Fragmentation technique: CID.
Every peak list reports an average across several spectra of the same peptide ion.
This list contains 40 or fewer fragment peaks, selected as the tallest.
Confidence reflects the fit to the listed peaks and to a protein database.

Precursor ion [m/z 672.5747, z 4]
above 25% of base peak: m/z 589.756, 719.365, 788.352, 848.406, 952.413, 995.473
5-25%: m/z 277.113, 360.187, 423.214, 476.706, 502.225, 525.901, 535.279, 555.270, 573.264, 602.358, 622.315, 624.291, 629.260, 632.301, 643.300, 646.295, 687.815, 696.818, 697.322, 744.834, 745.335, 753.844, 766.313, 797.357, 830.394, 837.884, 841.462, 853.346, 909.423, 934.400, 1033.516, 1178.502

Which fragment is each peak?
y5 (535.279), y6 +S (622.315), y7 +P (719.365), y7++ (360.187), y8 +E (848.406), y9 +F (995.473), b5 (629.260), b6 +H (766.313), b7 +S (853.346), b8 +V (952.413), b8++ (476.706), b10 +PE (1178.502), b10++ (589.756), b11++ +I (646.295), b12++ +T (696.818), b13++ +N (753.844), b14++ +S (797.357), y8-H2O (830.394), b8-H2O (934.400), b12-H2O++ (687.815), b13-H2O++ (744.834), b13-NH3++ (745.335), b14-H2O++ (788.352), b15-H2O++ (837.884), FE internal (277.113), PSSVM internal (502.225), PEITN internal (555.270), PSSVMA internal (573.264), b12++ M+1 (697.322)

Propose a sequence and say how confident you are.
AYHEQHSVPEITNSVFEPSSVMAK
Confidence: high, 99%
Could also be: none close